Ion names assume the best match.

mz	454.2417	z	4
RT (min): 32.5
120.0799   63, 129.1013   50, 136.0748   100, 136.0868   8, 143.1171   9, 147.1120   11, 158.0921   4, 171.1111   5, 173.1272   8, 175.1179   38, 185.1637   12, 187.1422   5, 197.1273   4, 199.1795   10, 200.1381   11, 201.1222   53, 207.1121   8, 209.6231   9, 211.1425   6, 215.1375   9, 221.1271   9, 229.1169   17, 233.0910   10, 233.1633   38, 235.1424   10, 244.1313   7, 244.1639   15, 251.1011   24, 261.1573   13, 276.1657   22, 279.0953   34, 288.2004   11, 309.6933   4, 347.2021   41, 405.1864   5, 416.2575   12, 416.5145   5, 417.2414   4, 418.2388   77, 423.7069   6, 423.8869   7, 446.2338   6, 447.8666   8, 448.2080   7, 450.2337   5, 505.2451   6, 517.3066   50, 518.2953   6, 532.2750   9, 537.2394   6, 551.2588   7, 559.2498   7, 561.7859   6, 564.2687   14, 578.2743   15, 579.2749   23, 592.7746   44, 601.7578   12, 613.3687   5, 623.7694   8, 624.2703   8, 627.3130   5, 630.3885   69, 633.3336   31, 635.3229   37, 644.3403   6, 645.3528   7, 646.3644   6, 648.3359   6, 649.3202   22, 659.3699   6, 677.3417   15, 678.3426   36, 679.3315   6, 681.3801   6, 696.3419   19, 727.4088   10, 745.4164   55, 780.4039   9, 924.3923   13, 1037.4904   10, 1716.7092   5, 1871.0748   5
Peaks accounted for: y1 +R = 175.1179, y2 +T = 276.1657, y3 +A = 347.2021, y4 +A = 418.2388, y4^2 = 209.6231, y5 +V = 517.3066, y6 +L = 630.3885, b2 +FI = 261.1573, b9^2 = 564.2687, b10^2 +G = 592.7746, b11^2 +L = 649.3202, y1-NH3 = 158.0921, y6-NH3 = 613.3687, b4-NH3^2 = 244.1313, a2 = 233.1633, immonium F = 120.0799
Call: FIDKLEEHDGLVAATR
Reliability: 99%
Runners-up: n/a
Modified residues: none
Formula: C80H128N22O26
Calculated mass: 1812.9370 Da
Precursor error: +0.4 ppm
Explained intensity: 36%
Backbone bonds with an ion: 8 of 15
Measured neutral mass: 1812.938 Da

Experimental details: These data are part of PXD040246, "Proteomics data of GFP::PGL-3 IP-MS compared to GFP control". In terms of species, the sample is from Caenorhabditis elegans. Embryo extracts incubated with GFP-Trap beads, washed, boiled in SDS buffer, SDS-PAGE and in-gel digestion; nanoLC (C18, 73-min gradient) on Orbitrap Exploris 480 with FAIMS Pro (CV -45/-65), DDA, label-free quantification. Proteins were subjected to digestion with trypsin. MS instrument: Orbitrap Exploris 480 | fragmentation: HCD.